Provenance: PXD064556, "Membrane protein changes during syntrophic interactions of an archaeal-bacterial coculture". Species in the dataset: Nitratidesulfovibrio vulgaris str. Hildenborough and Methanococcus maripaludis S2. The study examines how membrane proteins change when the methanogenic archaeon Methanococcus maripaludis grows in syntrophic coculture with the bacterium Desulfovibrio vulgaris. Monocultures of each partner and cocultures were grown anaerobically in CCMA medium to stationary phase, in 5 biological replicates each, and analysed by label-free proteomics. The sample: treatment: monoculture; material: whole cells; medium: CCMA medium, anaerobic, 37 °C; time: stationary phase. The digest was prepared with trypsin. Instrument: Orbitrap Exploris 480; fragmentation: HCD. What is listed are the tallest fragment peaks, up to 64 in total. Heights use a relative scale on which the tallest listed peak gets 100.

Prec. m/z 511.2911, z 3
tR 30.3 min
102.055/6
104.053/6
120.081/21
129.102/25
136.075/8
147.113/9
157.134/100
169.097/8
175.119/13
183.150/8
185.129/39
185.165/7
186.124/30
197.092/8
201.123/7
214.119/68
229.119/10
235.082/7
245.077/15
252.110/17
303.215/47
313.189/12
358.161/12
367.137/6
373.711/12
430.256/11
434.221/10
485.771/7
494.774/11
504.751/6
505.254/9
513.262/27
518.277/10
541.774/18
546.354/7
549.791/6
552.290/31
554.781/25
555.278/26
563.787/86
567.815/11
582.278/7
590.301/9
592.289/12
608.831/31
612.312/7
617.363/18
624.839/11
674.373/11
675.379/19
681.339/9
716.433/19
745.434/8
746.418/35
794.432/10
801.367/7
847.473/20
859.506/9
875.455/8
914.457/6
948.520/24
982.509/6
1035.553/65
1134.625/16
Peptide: AIVNVSTMVNDLKK
Conf.: 0.99
Modified residues: none | Monoisotopic mass: 1530.8440 Da | Precursor error: +4.9 ppm | Backbone bonds with an ion: 9 of 13 | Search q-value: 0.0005 | Protein: Methyl-accepting chemotaxis protein (MCP) (MMP0929, Q6LYQ9) | Protein positions: 164-177 | Precursor neutral mass: 1530.851 Da | Residues whose order the peaks leave open: A1-I2, N10-K13
Peak assignments: imm(M) = 104.053, y1-H2O = 129.102, y1 = 147.113, a2 = 157.134, b2 = 185.129, int(VNV) = 313.189, y9++ = 518.277, y10++ = 567.815, y5 = 617.363, y11++ = 624.839, y12++ = 674.373, y6 = 716.433, y7 = 847.473, y8 = 948.520, y9 = 1035.553, y10 = 1134.625